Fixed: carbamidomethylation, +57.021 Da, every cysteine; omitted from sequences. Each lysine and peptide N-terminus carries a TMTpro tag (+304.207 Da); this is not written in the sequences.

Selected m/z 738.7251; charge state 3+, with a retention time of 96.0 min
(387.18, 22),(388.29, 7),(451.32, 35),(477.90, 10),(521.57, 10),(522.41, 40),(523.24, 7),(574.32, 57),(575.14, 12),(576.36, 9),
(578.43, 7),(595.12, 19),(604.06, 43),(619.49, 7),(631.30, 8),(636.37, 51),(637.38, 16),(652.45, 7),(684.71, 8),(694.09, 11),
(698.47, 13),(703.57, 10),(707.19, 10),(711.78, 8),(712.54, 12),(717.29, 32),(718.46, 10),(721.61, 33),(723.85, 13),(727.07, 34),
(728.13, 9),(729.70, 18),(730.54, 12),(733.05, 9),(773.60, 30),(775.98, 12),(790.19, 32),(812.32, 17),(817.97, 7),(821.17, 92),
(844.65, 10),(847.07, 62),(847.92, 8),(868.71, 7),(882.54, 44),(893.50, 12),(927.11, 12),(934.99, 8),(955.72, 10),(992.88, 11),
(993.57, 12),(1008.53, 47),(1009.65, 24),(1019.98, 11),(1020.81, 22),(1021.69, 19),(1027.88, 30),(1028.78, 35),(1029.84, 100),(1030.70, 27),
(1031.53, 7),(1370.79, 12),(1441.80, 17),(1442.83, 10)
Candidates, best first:
#1 GPN[Deamidated]GVYDFSQAHNAK (98%)
PTMs: deamidation on N3; Monoisotopic mass: 2213.1362 Da; Precursor mass error: +7.8 ppm; Share of listed intensity explained: 57%; Backbone bonds with an ion: 11 of 14; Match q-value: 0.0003
Fragment annotation: y4^2 387.18, y1 451.32, y2 522.41, y2 iso1 523.24, b3 574.32, b3 iso1 575.14, b8^2 578.43, y8^2 604.06, y3-17 619.49, b4 631.30, y3 636.37, y3 iso1 637.38, y9-18^2 652.45, b11-18^2 or b5-18 712.54, b11^2 721.61, p-18^3 733.05, y4 773.60, b12^2 790.19, y12^2 821.17, y5 844.65, b13^2 847.07, b14^2 882.54, b6 893.50, y14^2 927.11, b7 1008.53, b7 iso1 1009.65, b10 1370.79, b11 1441.80, b11 iso1 1442.83

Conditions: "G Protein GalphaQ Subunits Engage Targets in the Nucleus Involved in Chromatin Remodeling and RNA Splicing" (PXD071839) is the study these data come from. The sample comes from Homo sapiens. Sample conditions: strain: HEK293A; material: cells; extract: streptavidin pulldown of biotinylated proteins; multiplexed conditions: Galphaq(Q209L)-TurboID, Galphaq(wild type)-TurboID, TurboID-CaaX control. Protease used: trypsin. Mass spectrometer: Orbitrap Fusion. Fragmentation method: CID. The fragment scans are low resolution (about ±0.5 m/z).